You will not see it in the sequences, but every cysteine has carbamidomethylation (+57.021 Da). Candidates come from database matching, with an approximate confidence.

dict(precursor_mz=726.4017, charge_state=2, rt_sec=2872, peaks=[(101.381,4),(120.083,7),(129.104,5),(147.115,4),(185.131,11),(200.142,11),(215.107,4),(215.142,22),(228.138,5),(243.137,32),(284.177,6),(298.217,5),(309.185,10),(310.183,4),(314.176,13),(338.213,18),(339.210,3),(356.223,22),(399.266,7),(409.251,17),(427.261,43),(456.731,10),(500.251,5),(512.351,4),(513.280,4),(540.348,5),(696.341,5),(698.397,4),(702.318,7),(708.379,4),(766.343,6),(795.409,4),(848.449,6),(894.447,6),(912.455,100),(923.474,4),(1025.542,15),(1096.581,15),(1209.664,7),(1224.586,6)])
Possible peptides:
- EIIALPISDSEHK (0.99)
Molecular formula: C64H106N16O22; Monoisotopic mass: 1450.7668 Da; Mass error: +15.2 ppm; Explained intensity: 78%; Cleavages seen: 8 of 12; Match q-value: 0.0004; Protein's organism: Brochothrix thermosphacta; Neutral mass: 1450.789 Da; Residues whose order the peaks leave open: E1-I2, P6-I7, S8-D9, S10-E11
Fragment annotation: 912.455 [y8]; 427.261 [b4]; 243.137 [b2]; 356.223 [b3]; 215.142 [a2]; 338.213 [b3-H2O]; 409.251 [b4-H2O]; 1025.542 [y9]; 1096.581 [y10]; 185.131 [internal IA]; 456.731 [y8(2+)]; 399.266 [a4]; 1209.664 [y11]; 702.318 [y6]; 284.177 [y2]; 894.447 [y8-H2O]; 500.251 [y4]; 540.348 [b5]; 298.217 [internal IIA]; 129.104 [y1-H2O]; 147.115 [y1]; 512.351 [a5]
Probable co-eluting peptide: NIDWQVYEASAR, charge 2, m/z 726.36; its peaks: 228.138 [b2]; 696.341 [y6]; 795.409 [y7]; 923.474 [y8]; 1224.586 [y10]

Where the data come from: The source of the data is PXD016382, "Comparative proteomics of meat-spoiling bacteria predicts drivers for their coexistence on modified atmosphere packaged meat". enzyme=trypsin. Peptides were fragmented with HCD and the spectra were recorded on Q Exactive HF-X.